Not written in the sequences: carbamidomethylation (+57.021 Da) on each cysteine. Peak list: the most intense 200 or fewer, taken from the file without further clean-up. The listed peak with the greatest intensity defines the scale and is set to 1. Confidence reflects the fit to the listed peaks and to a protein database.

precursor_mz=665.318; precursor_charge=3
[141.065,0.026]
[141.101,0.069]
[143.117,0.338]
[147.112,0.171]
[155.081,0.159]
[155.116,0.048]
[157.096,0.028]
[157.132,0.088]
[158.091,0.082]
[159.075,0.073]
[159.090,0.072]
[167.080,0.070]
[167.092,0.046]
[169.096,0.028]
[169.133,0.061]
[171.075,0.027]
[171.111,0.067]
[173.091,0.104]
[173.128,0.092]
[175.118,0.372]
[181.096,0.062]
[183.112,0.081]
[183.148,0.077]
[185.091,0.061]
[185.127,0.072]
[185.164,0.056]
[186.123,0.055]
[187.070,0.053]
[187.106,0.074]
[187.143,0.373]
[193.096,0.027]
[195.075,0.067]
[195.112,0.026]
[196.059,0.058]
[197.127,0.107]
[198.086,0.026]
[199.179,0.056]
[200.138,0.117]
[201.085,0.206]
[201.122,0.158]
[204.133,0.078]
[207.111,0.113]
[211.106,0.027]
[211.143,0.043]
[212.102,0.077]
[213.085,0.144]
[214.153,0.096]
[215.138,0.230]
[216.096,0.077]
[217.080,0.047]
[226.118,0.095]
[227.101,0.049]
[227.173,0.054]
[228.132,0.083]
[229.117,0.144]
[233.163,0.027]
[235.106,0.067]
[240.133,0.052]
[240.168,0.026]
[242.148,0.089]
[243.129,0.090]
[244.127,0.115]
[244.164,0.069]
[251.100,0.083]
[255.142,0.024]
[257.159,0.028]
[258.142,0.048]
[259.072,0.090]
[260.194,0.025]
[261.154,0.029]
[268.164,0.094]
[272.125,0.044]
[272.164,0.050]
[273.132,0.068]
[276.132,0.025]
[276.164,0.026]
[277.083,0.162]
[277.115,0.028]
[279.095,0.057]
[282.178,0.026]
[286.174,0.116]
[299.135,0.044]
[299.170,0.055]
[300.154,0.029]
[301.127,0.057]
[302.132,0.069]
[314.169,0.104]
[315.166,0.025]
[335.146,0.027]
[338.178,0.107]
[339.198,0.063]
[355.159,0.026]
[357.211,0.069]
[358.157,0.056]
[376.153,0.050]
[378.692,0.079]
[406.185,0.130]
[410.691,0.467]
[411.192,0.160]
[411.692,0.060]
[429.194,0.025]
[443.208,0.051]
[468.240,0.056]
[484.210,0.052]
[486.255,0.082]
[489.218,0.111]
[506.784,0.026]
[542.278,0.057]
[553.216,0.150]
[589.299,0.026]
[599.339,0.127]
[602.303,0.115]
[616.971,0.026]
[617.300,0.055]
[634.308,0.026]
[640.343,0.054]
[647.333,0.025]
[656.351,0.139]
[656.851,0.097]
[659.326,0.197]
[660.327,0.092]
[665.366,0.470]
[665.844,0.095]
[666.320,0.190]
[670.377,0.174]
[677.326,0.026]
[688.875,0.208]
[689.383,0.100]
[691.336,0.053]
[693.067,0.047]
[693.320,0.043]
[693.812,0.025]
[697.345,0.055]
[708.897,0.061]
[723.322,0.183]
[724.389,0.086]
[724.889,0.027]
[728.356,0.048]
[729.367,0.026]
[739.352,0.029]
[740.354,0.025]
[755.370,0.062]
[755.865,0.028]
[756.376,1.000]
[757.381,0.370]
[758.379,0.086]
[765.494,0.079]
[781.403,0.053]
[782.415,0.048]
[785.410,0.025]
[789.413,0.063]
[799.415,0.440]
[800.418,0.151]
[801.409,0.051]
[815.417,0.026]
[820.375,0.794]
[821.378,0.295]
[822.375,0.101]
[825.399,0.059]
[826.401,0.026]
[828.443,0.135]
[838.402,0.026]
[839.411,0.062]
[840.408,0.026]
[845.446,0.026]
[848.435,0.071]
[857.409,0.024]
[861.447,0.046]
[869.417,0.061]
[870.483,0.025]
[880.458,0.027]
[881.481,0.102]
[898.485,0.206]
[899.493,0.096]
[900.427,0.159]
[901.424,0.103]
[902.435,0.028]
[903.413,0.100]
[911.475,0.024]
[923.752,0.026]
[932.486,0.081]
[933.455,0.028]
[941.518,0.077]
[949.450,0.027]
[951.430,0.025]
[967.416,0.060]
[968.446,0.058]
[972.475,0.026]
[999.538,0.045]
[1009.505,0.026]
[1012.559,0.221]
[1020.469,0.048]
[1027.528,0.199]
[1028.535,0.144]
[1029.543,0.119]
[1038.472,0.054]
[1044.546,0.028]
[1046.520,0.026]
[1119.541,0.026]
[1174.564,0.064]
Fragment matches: 158.091 is y1-NH3+; 175.118 is y1+; 226.118 is b2-H2O+; 227.101 is b2-NH3+; 244.127 is b2+; 268.164 is int(PGL); 277.115 is y4++; 300.154 is int(AEV); 314.169 is int(ELA); 335.146 is y2+; 339.198 is b3-H2O+; 357.211 is b3+; 358.157 is int(DIE); 376.153 is int(VEM[Oxidation]); 378.692 is y7-CH4SO++; 406.185 is y3+; 410.691 is y7++; 411.192 is y7++ iso1; 411.692 is y7++ iso2; 429.194 is int(AEVE); 443.208 is int(ELAE); 468.240 is b4-H2O+; 484.210 is y8++; 486.255 is b4+; 489.218 is y4-CH4SO+; 553.216 is y4+; 599.339 is b5+; 602.303 is y5-CH4SO+; 659.326 is y6-CH4SO+; 660.327 is y6-CH4SO+ iso1; 670.377 is b6+; 723.322 is y6+; 756.376 is y7-CH4SO+; 757.381 is y7-CH4SO+ iso1; 758.379 is y7-CH4SO+ iso2; 781.403 is b7-H2O+; 799.415 is b7+; 800.418 is b7+ iso1; 820.375 is y7+; 821.378 is y7+ iso1; 822.375 is y7+ iso2; 870.483 is a8+; 880.458 is b8-H2O+; 898.485 is b8+; 899.493 is b8+ iso1; 903.413 is y8-CH4SO+; 967.416 is y8+; 1009.505 is b9-H2O+; 1027.528 is b9+; 1028.535 is b9+ iso1; 1029.543 is b9+ iso2; 1174.564 is b10+
Candidates, best first:
#1 KDIELAEVEM[Oxidation]PGLM[Oxidation]ACR [99%]
PTMs: oxidation on M10 and oxidation on M14
Monoisotopic mass: 1992.9319 Da
Explained intensity: 43%
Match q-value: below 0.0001
From protein: Adenosylhomocysteinase (PHATRDRAFT_18319, B7FT14)
Neutral mass: 1992.932 Da
Order taken from the database: K1-D2, G12-L13

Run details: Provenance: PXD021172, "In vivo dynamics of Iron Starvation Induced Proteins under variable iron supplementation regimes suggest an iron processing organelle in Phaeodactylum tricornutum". The sample was obtained from Phaeodactylum tricornutum. The sample: material: cells. Digestion enzyme: trypsin. Instrument | Q Exactive Plus.